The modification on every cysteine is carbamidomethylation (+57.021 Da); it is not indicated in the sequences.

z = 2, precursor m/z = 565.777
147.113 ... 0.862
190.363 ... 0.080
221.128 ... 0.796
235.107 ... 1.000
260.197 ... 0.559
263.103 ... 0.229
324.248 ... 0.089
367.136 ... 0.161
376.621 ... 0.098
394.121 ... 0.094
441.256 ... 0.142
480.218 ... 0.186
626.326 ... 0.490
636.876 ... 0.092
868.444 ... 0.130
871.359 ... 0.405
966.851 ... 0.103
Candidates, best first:
  DFELHNDIK, near certain, 99%
Formula: C50H75N13O17
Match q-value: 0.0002
Source protein: Mediator of RNA polymerase II transcription subunit 13 (let-19, Q93442)
Species: Caenorhabditis elegans
Neutral mass: 1129.539 Da
Order taken from the database: D1-F2, E3-L4, H5-D7
Peaks accounted for:
147.113 ... 0.862 y1
190.363 ... 0.080 ?
221.128 ... 0.796 ?
235.107 ... 1.000 a2
260.197 ... 0.559 y2
263.103 ... 0.229 b2
324.248 ... 0.089 ?
367.136 ... 0.161 internal-HND
376.621 ... 0.098 ?
394.121 ... 0.094 ?
441.256 ... 0.142 ?
480.218 ... 0.186 internal-LHND
626.326 ... 0.490 y5
636.876 ... 0.092 ?
868.444 ... 0.130 ?
871.359 ... 0.405 b7
966.851 ... 0.103 ?

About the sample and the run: Derived from Caenorhabditis elegans. Conditions of this sample: material: whole worm lysate, RNA bait pulldown; time: gravid adult; medium: NGM plates with E. coli HB101. The digest was prepared with trypsin. Instrument | Q Exactive. These are deconvoluted peaks, so an ion of higher charge, the precursor included, can appear at its 1+ m/z.